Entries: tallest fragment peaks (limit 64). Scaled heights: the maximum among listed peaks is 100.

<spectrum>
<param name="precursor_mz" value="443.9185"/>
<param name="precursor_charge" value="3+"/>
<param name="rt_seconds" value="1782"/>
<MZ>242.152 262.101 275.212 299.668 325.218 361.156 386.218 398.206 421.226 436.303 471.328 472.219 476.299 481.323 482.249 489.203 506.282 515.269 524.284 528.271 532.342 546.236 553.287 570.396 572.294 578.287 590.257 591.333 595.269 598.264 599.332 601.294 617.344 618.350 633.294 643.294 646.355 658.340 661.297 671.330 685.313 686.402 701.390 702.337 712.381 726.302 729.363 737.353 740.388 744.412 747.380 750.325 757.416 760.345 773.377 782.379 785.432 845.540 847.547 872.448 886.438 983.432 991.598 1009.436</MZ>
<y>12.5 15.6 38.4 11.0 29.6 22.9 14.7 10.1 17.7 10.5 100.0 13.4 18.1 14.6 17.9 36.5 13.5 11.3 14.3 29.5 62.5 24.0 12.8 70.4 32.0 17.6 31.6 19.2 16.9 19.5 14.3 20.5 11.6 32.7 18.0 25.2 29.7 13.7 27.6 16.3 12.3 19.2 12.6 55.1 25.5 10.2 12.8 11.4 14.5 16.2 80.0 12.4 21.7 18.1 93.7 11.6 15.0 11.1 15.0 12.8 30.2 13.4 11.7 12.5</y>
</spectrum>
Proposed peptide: NM(ox)VQTAVVPVKK (confidence 98%)
Elemental formula: C58H104N16O17S
Theoretical neutral mass: 1328.7486 Da
Precursor mass error: -11.2 ppm
Cleavages seen: 7 of 11
Taxon: Homo sapiens
Measured neutral mass: 1328.734 Da
Residues whose order the peaks leave open: N1-V3, P9-V10
Peak annotations: [(275.212, "y(2)"), (361.156, "b(3)"), (471.328, "y(4)"), (476.299, "y(9)-H2O(2+)"), (489.203, "b(4)"), (570.396, "y(5)"), (590.257, "b(5)"), (643.294, "b(6)-H2O"), (661.297, "b(6)")]

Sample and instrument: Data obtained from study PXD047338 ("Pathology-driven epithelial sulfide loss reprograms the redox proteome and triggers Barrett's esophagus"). The sample originates from Homo sapiens. Experimental condition: material: esophageal biopsy. Protease for the digest: trypsin. Mass spectrometer: timsTOF Pro 2.